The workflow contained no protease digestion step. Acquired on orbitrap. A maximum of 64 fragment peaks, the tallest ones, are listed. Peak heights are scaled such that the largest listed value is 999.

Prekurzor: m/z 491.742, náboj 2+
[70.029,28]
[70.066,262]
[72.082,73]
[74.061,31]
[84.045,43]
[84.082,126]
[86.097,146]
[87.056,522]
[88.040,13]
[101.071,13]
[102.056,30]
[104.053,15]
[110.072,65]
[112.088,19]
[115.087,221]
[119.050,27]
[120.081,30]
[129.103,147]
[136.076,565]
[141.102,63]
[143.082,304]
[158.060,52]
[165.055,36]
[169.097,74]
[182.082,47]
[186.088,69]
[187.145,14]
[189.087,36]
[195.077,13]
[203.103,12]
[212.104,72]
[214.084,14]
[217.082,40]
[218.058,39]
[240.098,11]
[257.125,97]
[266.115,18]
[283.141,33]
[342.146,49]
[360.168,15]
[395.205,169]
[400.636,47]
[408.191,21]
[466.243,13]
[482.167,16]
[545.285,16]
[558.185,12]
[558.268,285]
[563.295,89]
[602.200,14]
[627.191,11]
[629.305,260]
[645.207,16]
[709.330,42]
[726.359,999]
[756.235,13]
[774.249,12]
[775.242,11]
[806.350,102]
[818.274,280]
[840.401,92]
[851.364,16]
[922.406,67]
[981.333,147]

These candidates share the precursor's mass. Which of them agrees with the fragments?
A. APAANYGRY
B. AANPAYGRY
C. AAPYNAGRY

Result: B, AANPAYGRY.

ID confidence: 99%
Fragment assignments: 70.066: immonium P | 87.056: immonium N | 112.088: immonium R-NH3 | 115.087: a2+ | 136.076: immonium Y | 141.102: internal-PA-CO | 143.082: b2+ | 169.097: internal-PA | 182.082: y1+ | 186.088: internal-AN | 212.104: internal-NP | 240.098: b3-NH3+ | 257.125: b3+ | 283.141: internal-ANP | 395.205: y3+ | 408.191: b5-NH3+ | 545.285: internal-PAYGR | 558.268: y4+ | 629.305: y5+ | 709.330: y6-NH3+ | 726.359: y6+ | 840.401: y7+